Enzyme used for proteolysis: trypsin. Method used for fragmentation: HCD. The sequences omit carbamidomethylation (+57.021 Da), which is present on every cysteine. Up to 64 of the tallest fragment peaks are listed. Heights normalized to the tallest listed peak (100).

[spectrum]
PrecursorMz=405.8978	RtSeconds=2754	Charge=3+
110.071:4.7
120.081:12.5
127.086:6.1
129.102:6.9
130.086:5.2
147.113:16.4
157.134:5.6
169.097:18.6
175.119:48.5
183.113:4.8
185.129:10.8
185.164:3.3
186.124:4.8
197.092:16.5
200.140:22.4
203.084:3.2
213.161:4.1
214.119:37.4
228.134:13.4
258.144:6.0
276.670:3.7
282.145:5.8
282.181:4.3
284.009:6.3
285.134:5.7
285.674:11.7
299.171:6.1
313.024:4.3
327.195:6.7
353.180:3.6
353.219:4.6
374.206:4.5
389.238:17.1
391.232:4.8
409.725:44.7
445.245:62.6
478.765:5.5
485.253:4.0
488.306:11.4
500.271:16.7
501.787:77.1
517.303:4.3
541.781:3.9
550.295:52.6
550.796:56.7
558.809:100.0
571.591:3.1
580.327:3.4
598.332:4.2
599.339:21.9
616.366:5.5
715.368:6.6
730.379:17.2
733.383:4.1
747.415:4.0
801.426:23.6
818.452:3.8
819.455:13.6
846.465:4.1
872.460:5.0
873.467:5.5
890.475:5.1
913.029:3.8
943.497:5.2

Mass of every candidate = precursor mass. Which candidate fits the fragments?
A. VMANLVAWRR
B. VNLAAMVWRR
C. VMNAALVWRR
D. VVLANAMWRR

B (VNLAAMVWRR).

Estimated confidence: 99%
Assigned peaks:
int. LA-CO: 157.134
y_1: 175.119
int. LA: 185.129
a_2: 186.124
b_2-NH3: 197.092
int. NL-CO: 200.140
int. AM: 203.084
b_2: 214.119
int. NL: 228.134
int. NLA: 299.171
y_5++: 374.206
y_6++: 409.725
y_7++: 445.245
y_3-NH3: 500.271
y_8++: 501.787
y_3: 517.303
y_9-NH3++: 550.295
y_9-NH3++ iso1: 550.796
y_9++: 558.809
y_4-NH3: 599.339
y_4: 616.366
y_5-NH3: 730.379
y_5: 747.415
y_6-NH3: 801.426
y_6: 818.452
y_7-NH3: 872.460
y_7-NH3 iso1: 873.467